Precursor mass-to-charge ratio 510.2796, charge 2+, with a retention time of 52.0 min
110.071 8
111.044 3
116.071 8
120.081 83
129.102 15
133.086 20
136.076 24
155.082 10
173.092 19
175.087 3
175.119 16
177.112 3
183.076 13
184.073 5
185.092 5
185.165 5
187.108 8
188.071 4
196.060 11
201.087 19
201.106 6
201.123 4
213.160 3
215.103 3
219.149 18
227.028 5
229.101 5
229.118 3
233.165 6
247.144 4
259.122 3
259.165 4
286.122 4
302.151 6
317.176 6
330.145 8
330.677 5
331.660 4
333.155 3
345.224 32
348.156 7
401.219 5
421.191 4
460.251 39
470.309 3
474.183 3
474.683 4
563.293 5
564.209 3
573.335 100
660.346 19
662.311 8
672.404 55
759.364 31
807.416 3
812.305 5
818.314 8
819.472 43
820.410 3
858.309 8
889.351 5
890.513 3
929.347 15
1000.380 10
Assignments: 175.119 [y1+ +R], 345.224 [y3+ +AV], 460.251 [y4+ +D], 573.335 [y5+ +I], 672.404 [y6+ +V], 819.472 [y7+ +F], 890.513 [y8+ +A], 201.087 [b2+ +EA], 348.156 [b3+ +F], 183.076 [b2-H2O+], 330.145 [b3-H2O+], 173.092 [a2+], 185.165 [internal-VI-CO], 201.123 [internal-ID-CO], 213.160 [internal-VI], 219.149 [internal-FV-CO], 229.118 [internal-ID], 247.144 [internal-FV], 120.081 [F immonium]
ID: EAFVIDAVR, 99%
Modified residues: none
Precursor mass error: -0.1 ppm
Protein match: Eukaryotic translation initiation factor 3 subunit M (EIF3M, Q7L2H7)
Neutral mass: 1018.545 Da
Residues whose order the peaks leave open: A7-V8

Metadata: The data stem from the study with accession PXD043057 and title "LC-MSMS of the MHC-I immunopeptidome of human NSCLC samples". The material is from Homo sapiens. Conditions of this sample: material: lung tumor tissue; clinical group: non-small cell lung carcinoma; extract: MHC class I immunoprecipitation (W6/32), eluted peptides. Protease: none. Acquisition instrument: orbitrap.